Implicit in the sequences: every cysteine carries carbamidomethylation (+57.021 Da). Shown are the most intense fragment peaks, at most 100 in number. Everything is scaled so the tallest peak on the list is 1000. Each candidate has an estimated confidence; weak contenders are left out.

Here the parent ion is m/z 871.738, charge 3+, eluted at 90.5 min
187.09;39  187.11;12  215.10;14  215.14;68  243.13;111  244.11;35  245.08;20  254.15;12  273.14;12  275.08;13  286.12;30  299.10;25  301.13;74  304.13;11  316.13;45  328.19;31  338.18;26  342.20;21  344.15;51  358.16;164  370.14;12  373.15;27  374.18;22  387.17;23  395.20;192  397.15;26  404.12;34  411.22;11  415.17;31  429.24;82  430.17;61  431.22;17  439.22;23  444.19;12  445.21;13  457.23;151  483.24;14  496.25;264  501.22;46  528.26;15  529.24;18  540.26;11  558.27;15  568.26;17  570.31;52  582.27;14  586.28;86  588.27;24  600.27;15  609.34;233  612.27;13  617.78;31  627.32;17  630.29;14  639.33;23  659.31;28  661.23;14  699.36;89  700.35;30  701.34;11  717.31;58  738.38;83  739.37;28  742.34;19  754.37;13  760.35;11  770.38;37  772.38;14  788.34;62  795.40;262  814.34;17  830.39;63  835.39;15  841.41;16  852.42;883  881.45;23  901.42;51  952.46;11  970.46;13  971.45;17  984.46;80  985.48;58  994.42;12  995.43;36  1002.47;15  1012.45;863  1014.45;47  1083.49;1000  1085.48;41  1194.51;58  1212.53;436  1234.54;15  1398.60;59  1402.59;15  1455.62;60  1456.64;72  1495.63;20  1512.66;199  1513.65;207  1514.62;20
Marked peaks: {"338.18": "y2 +YR", "395.20": "y3 +G", "496.25": "y4 +T", "609.34": "y5 +L", "738.38": "y6 +E", "795.40": "y7 +G", "852.42": "y8 +G", "1012.45": "y9 +C", "1083.49": "y10 +A", "1212.53": "y11 +E", "1398.60": "y12 +W", "1455.62": "y13 +G", "1512.66": "y14 +G", "243.13": "b2 +IE", "358.16": "b3 +D", "457.23": "b4 +V", "570.31": "b5 +L", "699.36": "b6 +E", "830.39": "b7 +M", "901.42": "b8 +A", "1002.47": "b9 +T", "835.39": "y8-NH3", "995.43": "y9-NH3", "1194.51": "y11-H2O", "1495.63": "y14-NH3", "439.22": "b4-H2O", "984.46": "b9-H2O", "215.14": "a2", "429.24": "a4", "187.11": "internal-DV-CO", "215.10": "internal-DV", "244.11": "internal-GW", "245.08": "internal-ED", "275.08": "internal-CGG", "286.12": "internal-MAT-H2O", "301.13": "internal-GGW", "304.13": "internal-MAT", "316.13": "internal-WE", "328.19": "internal-DVL", "342.20": "internal-VLE", "344.15": "internal-EDV", "373.15": "internal-GWE", "374.18": "internal-LEM", "387.17": "internal-WEA", "404.12": "internal-CGGE", "430.17": "internal-GGWE", "444.19": "internal-GWEA", "445.21": "internal-LEMA"}
Match: IEDVLEMATVGGWEACGGELTGYR
Confidence in the match: very strong
Elemental formula: C112H173N29O39S2 | Monoisotopic mass: 2612.1887 Da | Intensity explained: 81% | Cleavages seen: 21 of 23 | Taxon: Sordaria macrospora | Observed mass: 2612.192 Da | Residues the ladder does not order: I1-E2, Y23-R24

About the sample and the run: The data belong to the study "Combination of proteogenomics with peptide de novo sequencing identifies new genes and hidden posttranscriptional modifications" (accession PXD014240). The sample was taken from Sordaria macrospora. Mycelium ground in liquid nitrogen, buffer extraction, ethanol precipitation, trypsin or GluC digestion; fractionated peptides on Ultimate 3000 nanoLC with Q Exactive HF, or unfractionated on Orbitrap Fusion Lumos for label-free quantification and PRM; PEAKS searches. Conditions of this sample: strain: R19027 (wild type); genotype: wild type; genome: PRJNA391581; material: mycelium; time: 7 days; medium: BMM liquid medium; method: trypsin digestion, pH 8. The proteins had been digested by trypsin.